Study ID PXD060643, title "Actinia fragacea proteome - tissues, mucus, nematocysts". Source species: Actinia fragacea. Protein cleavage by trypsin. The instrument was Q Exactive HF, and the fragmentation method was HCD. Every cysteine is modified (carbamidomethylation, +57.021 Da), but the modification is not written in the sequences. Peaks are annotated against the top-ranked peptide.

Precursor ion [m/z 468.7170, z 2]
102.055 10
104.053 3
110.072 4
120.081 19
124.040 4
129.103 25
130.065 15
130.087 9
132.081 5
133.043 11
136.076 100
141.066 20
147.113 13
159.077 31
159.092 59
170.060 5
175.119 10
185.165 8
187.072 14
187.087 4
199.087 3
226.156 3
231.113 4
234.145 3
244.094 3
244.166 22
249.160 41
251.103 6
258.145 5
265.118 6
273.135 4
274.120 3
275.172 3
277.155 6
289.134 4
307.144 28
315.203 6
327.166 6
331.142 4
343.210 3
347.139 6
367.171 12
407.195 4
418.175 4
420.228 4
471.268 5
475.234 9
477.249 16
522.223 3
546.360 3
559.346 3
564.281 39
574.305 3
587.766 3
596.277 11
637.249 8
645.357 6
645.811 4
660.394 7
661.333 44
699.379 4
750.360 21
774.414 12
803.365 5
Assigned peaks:
| m/z | ion |
|---|---|
| 159.092 | immonium W |
| 564.281 | y5+ |
| 159.077 | a2+ |
| 307.144 | y2+ |
| 129.103 | y1-H2O+ |
| 750.360 | y6+ |
| 477.249 | y4+ |
| 187.072 | b2+ |
| 147.113 | y1+ |
| 367.171 | y6-NH3++ |
| 133.043 | immonium C(cam) |
| 102.055 | immonium E |
| 130.087 | y1-NH3+ |
| 258.145 | int. SGL |
| 289.134 | y2-H2O+ |
| 331.142 | int. WSG |
| 420.228 | y3+ |
| 418.175 | int. SGLC |
Candidate: GEWSGLCK
Probability: 99%
Modifications: only the fixed ones; Mass error: +2.5 ppm; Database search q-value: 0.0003; Source protein: 40S ribosomal protein S12 (LOC116295914, A0A6P8HWH4); Observed mass: 935.419 Da